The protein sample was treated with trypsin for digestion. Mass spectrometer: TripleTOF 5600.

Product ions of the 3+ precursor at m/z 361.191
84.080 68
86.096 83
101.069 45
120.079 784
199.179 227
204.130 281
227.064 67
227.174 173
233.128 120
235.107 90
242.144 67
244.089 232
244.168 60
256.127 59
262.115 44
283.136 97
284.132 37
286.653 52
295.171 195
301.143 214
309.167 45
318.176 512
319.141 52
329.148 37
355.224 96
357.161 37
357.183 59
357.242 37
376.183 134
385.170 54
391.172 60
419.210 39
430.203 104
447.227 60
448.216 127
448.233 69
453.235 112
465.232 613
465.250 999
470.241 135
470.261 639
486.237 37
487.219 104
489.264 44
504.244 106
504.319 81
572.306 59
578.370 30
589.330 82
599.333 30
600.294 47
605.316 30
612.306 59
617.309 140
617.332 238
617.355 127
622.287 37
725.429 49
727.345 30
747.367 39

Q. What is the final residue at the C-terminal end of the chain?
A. Lysine, written K.

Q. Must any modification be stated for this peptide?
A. The answer is no.

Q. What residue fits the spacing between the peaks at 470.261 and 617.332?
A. gap=147.071; residue=phenylalanine (F); residue mass=147.068

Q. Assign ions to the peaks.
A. {"y4": 465.250, "immonium F": 120.079, "b4": 470.261, "y3": 318.176, "y2": 204.130, "b5": 617.332, "a2": 199.179, "b2": 227.174, "y4-17": 448.216, "y4^2": 233.128, "b4-17": 453.235, "int(LQDF)": 504.244, "immonium L/I": 86.096, "a5": 589.330, "immonium K-17": 84.080, "y5": 612.306, "int(FNG)": 319.141, "b5-17": 600.294, "b6-17": 747.367, "y6": 727.345}

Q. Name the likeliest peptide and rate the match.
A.
1. LLQDFFNGK (0.99)

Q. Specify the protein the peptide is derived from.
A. Heat shock-related 70 kDa protein 2 (HSPA2, P54652), residues 352 to 360; number of other genes with the same peptide: 2.

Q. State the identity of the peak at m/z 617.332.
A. What appears at m/z 617.332 is b5, namely the first 5 residues (LLQDF), charge 1+.

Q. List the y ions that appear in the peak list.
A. y2, y3, y4, y5 and y6.

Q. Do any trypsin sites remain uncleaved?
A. Missed sites: 0.